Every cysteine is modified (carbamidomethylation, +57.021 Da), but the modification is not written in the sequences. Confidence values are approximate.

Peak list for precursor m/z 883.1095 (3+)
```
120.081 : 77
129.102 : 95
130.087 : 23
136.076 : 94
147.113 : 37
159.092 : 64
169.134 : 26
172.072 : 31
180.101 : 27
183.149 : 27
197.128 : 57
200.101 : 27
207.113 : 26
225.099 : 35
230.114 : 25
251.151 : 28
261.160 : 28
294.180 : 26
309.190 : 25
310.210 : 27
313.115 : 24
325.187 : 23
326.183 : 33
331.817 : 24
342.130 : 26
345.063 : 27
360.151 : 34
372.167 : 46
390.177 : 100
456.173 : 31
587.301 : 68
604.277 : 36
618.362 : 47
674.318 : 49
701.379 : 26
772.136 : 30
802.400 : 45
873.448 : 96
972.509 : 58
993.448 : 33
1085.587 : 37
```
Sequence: KAPDFTAAAVLGNGEIVNDFNLHSF (prob. 0.90)
Molecular formula: C120H179N31O37 | Monoisotopic mass: 2646.3078 Da | Precursor mass error: -0.4 ppm | Intensity explained: 29% | Bond coverage: 6 of 24 | Organism: Proteus mirabilis | Observed mass: 2646.307 Da
What each peak is:
y(3)+ +HSF	390.177
y(8)+	993.448
b(8)+	802.400
b(9)+ +A	873.448
b(10)+ +V	972.509
b(11)+ +L	1085.587
y(3)-H2O+	372.167
immonium F	120.081

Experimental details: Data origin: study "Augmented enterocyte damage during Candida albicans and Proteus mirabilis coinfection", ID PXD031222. The study covers Candida albicans and Proteus mirabilis HI4320. Enzyme used for proteolysis: trypsin. What were the spectra measured on? Q Exactive HF.